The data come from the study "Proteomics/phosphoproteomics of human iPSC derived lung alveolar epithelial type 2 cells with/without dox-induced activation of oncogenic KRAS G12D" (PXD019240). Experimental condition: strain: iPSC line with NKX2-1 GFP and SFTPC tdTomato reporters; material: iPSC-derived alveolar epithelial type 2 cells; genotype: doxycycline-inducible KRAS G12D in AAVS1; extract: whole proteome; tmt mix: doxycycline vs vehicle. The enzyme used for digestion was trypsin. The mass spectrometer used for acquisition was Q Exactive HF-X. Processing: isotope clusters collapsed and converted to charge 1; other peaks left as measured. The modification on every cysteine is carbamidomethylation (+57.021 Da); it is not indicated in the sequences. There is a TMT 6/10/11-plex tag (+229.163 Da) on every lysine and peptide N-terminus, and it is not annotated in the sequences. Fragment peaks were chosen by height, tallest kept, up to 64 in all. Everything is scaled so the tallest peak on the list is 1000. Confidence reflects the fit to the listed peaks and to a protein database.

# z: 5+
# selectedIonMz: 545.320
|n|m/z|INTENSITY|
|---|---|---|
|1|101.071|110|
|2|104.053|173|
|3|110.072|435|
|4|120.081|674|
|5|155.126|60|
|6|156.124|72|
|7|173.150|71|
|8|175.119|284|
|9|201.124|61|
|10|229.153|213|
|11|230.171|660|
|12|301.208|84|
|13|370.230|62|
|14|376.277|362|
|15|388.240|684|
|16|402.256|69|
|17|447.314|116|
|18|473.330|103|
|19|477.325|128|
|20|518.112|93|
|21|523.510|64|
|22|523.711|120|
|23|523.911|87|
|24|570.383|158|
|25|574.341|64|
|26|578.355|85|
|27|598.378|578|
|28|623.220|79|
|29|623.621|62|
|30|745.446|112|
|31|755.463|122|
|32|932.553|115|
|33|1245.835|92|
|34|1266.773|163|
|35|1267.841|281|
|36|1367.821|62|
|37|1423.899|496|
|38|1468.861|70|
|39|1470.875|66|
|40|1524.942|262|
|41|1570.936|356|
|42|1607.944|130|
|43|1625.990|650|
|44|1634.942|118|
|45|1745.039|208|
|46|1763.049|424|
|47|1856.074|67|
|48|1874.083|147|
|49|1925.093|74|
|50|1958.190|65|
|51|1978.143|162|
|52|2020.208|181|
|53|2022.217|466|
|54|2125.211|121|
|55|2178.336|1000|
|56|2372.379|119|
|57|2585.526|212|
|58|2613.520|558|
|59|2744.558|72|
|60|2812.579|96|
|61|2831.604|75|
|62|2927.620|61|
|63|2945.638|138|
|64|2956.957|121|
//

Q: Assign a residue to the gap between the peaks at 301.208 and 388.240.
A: Taking the difference yields 87.032, in agreement with serine (S), residue mass 87.032.

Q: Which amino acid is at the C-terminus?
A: Arginine, written R.

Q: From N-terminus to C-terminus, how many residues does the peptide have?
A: It contains 18 residues.

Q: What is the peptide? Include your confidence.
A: ASPLFSQHTAADKHKLQR
Reliability: near certain

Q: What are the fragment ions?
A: 101.071 = Q immonium, 110.072 = H immonium, 120.081 = F immonium, 175.119 = y1, 230.171 = intact tag, 301.208 = b1, 370.230 = b2-H2O, 388.240 = b2, 570.383 = a4, 598.378 = b4, 745.446 = b5, 1267.841 = y6, 1524.942 = y9, 1625.990 = y10, 1745.039 = y11-H2O, 1763.049 = y11, 1874.083 = y12-NH3, 1978.143 = y13, 2125.211 = y14

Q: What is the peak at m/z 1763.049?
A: m/z 1763.049: y11, the last 11 residues (HTAADKHKLQR), charge 1+.